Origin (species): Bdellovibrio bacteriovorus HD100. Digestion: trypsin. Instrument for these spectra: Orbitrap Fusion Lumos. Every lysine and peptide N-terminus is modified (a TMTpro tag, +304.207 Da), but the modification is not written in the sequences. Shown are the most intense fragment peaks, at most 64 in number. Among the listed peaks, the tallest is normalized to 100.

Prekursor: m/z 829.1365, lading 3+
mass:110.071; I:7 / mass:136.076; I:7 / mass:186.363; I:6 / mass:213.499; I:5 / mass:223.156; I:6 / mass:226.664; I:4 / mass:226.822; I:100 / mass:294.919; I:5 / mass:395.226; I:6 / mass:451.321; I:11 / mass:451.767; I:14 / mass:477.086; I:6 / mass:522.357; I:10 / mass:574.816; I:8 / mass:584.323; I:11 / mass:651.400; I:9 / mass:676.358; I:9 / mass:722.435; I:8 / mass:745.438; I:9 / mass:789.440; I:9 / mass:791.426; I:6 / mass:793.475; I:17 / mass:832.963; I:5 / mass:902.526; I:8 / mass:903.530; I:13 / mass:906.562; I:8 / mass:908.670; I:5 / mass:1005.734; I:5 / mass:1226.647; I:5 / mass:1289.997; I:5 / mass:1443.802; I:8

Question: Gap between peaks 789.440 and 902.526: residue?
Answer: The gap comes to 113.086. The residue that fits is leucine or isoleucine (L/I), residue mass 113.084.

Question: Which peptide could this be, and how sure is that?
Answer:
1. ENQILYTYLHLAAEAK - 0.99

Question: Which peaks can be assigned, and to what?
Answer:
m/z 110.071: immonium H
m/z 136.076: immonium Y
m/z 451.321: y1
m/z 522.357: y2
m/z 651.400: y3
m/z 676.358: b3
m/z 722.435: y4
m/z 789.440: b4
m/z 793.475: y5
m/z 902.526: b5
m/z 906.562: y6

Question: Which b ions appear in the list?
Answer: b3, b4 and b5.

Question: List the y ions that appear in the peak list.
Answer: y1, y2, y3, y4, y5 and y6.

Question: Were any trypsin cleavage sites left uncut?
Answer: There are none.

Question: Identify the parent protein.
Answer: Alanine dehydrogenase (alaDH, Q6MKC3), residues 87 to 102.